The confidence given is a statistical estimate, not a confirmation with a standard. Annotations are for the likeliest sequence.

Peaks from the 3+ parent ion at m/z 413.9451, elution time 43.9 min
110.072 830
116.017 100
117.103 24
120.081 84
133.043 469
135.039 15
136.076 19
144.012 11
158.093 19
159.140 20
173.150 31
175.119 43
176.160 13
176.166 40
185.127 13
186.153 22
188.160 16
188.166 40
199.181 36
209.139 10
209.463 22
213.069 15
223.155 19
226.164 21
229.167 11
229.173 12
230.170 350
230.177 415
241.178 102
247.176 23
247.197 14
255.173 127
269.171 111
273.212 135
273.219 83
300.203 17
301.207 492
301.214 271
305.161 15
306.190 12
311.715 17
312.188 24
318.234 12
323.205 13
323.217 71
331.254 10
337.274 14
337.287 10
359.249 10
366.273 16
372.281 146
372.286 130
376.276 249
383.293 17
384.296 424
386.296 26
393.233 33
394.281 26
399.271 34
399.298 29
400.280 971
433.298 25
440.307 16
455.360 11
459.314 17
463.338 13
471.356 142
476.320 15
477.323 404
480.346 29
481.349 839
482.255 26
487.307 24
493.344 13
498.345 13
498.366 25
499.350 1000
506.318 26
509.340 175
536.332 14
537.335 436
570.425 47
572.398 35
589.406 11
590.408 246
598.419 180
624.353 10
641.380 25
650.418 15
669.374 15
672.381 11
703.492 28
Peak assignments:
mz,ion
376.276,y1 +K[+229.1629]
477.323,y2 +T
590.408,y3 +L
703.492,y4 +I
301.207,b1 +[+229.1629]-A
400.280,b2 +V
537.335,b3 +H
269.171,b3++
650.418,b4 +I
359.249,y1-NH3
459.314,y2-H2O
572.398,y3-H2O
273.212,a1
372.281,a2
509.340,a3
110.072,imm(H)
230.170,intact tag
Ranking:
1. [+229.1629]-AVHILTK[+229.1629] - confident
Mods: a TMT 6/10/11-plex tag on the N-terminus and a TMT 6/10/11-plex tag on K7; Matched intensity: 45%; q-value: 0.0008; Precursor neutral mass: 1238.813 Da; Order taken from the database: none

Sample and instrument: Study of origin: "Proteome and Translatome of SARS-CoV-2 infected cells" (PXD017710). The specimen is from Homo sapiens. Sample conditions: run type: fraction series; material: cells; fraction: 7. Proteins were cut into peptides with trypsin. How were the spectra acquired? On Q Exactive HF, using HCD.